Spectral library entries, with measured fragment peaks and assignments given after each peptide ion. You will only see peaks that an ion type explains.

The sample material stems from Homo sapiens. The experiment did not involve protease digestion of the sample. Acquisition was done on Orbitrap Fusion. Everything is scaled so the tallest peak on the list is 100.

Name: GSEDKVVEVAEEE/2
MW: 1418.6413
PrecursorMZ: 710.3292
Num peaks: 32
130.050 5 y1-18
148.061 33 y1
173.092 5 internal AE-28
201.087 26 internal AE
201.123 6 internal VE-28
229.118 4 internal VE
244.129 4 internal DK
245.078 4 internal ED
259.092 100 y2-18
277.102 22 y2
300.155 4 internal EVA
312.118 4 internal AEE-18
328.185 5 internal VVE
330.129 16 internal AEE
373.170 4 internal EDK
388.135 8 y3-18
406.144 4 y3
429.199 10 internal EVAE
472.240 10 b9(2+)
477.183 6 y4
517.225 14 b5
558.240 5 y5-18
598.283 15 b6-18
616.293 40 b6
715.364 60 b7
826.394 12 b8-18
844.405 81 b8
925.456 5 b9-18
943.472 99 b9
1014.511 57 b10
1125.540 6 b11-18
1143.551 40 b11
Confidence: confident, 99%

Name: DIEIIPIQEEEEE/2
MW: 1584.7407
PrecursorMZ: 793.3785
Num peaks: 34
102.055 4 imm E
130.049 2 y1-18
148.060 7 y1
183.149 6 internal IP-28
201.123 27 a2
211.144 4 internal IP
215.138 3 internal IE-28
229.118 30 b2
243.134 6 internal IE
258.108 5 internal QE
259.092 18 y2-18
277.103 3 y2
330.165 2 a3
339.202 21 internal PIQ
356.217 2 internal IEI
358.160 100 b3
369.140 2 internal QEE-18
387.150 6 internal QEE
388.134 6 y3-18
443.249 6 a4
453.233 3 b4-18
468.245 19 internal PIQE
471.244 53 b4
516.193 4 internal QEEE
517.173 2 y4-18
556.333 2 a5
584.327 5 b5
597.287 23 internal PIQEE
681.382 2 b6
726.328 26 internal PIQEEE
774.276 7 y6-18
984.415 7 y8-18
1002.425 48 y8
1115.506 8 y9
Confidence: confident, 99%

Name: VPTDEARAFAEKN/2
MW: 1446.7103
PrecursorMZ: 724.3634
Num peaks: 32
169.133 5 a2
197.128 4 b2
199.108 3 internal PT
261.156 9 y2
314.135 2 internal PTD
390.198 1 y3
413.203 2 b4
461.236 2 y4
585.285 1 b11-18(2+)
594.286 1 b11(2+)
608.304 1 y5
617.298 2 y11-18(2+)
649.329 3 b12-18(2+)
769.382 2 b7
835.443 2 y7
840.419 1 b8
906.479 6 y8
987.491 9 b9
1018.495 9 y9-17
1030.536 3 a10
1035.524 5 y9
1058.527 12 b10
1133.522 3 y10-17
1150.554 6 y10
1159.574 5 a11
1187.566 33 b11
1234.568 5 y11-17
1251.594 31 y11
1315.661 18 b12
1331.627 22 y12-17
1348.648 81 y12
1447.716 100 parent
Confidence: confident, 99%